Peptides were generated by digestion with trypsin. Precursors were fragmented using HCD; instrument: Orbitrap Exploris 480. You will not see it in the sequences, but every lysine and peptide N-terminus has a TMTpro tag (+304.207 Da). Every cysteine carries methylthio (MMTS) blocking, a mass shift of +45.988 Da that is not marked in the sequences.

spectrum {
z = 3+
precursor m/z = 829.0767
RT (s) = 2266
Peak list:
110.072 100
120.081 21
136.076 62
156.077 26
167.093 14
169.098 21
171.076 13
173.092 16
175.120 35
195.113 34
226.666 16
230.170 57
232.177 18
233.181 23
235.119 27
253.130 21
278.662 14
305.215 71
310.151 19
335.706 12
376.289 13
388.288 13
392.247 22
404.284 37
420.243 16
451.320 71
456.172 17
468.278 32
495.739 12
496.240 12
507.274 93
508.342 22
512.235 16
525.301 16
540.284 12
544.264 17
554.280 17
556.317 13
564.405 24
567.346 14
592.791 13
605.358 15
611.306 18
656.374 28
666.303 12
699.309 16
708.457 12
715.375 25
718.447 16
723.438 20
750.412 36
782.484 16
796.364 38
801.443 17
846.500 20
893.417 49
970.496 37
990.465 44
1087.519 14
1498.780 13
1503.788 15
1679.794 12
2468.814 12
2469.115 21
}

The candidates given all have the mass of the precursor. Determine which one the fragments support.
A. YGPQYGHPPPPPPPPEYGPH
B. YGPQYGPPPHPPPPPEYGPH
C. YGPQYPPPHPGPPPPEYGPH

A, that is, YGPQYGHPPPPPPPPEYGPH. How many b and y ions does each candidate match? 16 for A, 14 for B and 11 for C.

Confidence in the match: very high
Fragment assignments:
110.072 → imm. H
136.076 → imm. Y
156.077 → y1
235.119 → y2-H2O
253.130 → y2
305.215 → cleaved tag
310.151 → y3
468.278 → b1
495.739 → y9 2+
496.240 → y9 2+ 13C
525.301 → b2
544.264 → y10 2+
554.280 → b7 2+
592.791 → y11 2+
699.309 → y6
750.412 → b4
796.364 → y7
893.417 → y8
970.496 → b6
990.465 → y9
1087.519 → y10